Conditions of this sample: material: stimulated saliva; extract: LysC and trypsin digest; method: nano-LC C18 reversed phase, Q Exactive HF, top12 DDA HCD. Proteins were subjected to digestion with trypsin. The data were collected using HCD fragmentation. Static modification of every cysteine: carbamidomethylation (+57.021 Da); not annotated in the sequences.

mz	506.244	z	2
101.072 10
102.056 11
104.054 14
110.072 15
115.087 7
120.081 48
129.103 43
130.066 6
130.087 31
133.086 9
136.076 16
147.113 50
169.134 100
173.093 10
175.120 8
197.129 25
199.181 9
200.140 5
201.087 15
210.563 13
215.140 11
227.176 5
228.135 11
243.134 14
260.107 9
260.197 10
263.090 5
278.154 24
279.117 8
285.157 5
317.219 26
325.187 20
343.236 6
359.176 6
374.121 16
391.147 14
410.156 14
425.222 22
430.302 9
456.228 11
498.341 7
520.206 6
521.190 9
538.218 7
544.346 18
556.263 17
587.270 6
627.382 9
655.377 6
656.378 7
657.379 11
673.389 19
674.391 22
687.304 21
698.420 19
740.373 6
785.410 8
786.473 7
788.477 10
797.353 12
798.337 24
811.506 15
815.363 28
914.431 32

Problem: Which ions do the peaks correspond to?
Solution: y1 147.113 | y2 278.154 | y3 425.222 | y4 556.263 | y5 687.304 | y6 815.363 | y7 914.431 | b2 197.129 | b3 325.187 | b4 456.228 | b5 587.270 | y1-H2O 129.103 | y1-NH3 130.087 | y6-NH3 798.337 | a2 169.134 | internal-VQ-CO 200.140 | internal-VQ 228.135 | internal-QM 260.107 | internal-MM 263.090 | internal-MF 279.117 | internal-VQM 359.176 | internal-QMM 391.147 | internal-MMF 410.156 | internal-QMMF 538.218 | immonium Q 101.072 | immonium M 104.054 | immonium F 120.081

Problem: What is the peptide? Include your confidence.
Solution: PVQMMFMK, 99%

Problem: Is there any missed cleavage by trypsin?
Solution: Missed sites: 0.

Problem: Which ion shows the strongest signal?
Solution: m/z 169.134 represents a2, namely the first 2 residues (PV), charge 1+, minus CO.

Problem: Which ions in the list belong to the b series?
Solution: b2, b3, b4 and b5.

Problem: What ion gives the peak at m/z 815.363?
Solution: At m/z 815.363 the ion is y6, which denotes the last 6 residues (QMMFMK), charge 1+.